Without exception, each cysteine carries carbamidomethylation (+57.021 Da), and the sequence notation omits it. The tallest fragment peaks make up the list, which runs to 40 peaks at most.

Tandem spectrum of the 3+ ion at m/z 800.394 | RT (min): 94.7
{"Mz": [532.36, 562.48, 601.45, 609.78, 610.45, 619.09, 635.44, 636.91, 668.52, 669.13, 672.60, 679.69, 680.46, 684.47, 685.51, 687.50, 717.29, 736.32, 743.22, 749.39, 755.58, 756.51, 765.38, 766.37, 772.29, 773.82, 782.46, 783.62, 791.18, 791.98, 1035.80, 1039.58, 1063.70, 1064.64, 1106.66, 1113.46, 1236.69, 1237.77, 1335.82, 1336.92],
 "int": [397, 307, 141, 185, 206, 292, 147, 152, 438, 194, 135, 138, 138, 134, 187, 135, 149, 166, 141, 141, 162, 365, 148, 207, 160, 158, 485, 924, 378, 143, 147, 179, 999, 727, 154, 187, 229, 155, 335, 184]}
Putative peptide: QGFGPFTPGFTVVPYDDVEAVR via the M+1 peak, 45% or Q[Deamidated]GFGPFTPGFTVVPYDDVEAVR, 15%
Precursor neutral mass: 2398.160 Da (M+1 peak)
Assigned peaks for the leading candidate: {"532.36": "y9^2+", "619.09": "b12^2+", "668.52": "b13^2+", "755.58": "y13^2+", "1063.70": "y9", "1064.64": "y9 13C", "1236.69": "b12", "1237.77": "b12 13C", "1335.82": "b13", "1336.92": "b13 13C"}

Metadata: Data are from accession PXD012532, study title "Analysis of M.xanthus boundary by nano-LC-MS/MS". This sample is of Myxococcus xanthus DK 1622 origin. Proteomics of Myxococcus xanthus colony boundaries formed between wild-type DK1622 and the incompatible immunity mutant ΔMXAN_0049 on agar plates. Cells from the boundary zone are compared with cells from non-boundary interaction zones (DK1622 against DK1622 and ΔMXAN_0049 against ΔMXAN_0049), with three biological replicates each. The sample: strain: DK1622; material: colony cells from interaction zone; medium: CTT agar (1.5%); pairing: wild type with wild type (non-boundary); genotype: wild type. For digestion, trypsin was used. Tandem mass spectra were obtained on LTQ Orbitrap Velos by means of CID fragmentation. Fragment m/z values are accurate only to about 0.5.